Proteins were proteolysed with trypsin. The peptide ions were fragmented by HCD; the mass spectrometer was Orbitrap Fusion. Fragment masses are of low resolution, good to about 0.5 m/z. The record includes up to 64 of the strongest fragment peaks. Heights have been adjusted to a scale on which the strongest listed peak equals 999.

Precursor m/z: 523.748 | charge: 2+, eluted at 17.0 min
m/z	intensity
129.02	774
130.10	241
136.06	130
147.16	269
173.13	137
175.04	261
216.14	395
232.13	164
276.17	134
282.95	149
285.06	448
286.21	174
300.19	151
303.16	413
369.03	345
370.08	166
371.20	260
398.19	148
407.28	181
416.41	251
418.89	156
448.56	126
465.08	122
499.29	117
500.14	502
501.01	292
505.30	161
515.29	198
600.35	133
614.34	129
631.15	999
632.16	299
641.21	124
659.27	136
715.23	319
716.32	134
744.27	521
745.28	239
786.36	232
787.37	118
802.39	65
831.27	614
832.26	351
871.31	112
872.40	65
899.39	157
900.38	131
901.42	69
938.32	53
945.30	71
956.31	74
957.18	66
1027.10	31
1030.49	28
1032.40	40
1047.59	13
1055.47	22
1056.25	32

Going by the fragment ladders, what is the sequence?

Given a precursor m/z of 523.748 and a charge of 2+, the neutral mass equals 1045.481 Da.

Beginning at water plus a proton (19.018), read the y ions from the C-terminus:
y1 175.04: +156.02 = R
y2 232.13: +57.09 = G
y3 369.03: +136.90 = H
y4 500.14: +131.11 = M
y5 631.15: +131.01 = M
y6 744.27: +113.12 = L/I
y7 831.27: +87.00 = S
y8 945.30: +114.03 = N
Taking the last y ion from MH+ leaves 101.19 = T

b ladder as read from the N-terminus, with a proton (1.007) as the base:
b2 216.14: +215.13 = a gap consistent with K/Q + S, or N + T
b3 303.16: +87.02 = S

Match = TNSLMMHGR, mass (calc.) = 1045.480 Da. Telling L from I takes more than these masses.

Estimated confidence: almost certain, 99%
Ion assignments: {"y5": 631.15, "y7": 831.27, "y6": 744.27, "y4": 500.14, "b3-H2O": 285.06, "b3": 303.16, "b2": 216.14, "y7+i": 832.26, "y3": 369.03, "y5+i": 632.16, "y1": 175.04, "y7^2 or b4": 416.41, "y6+i": 745.28, "y2": 232.13, "b4-H2O": 398.19, "y8": 945.30}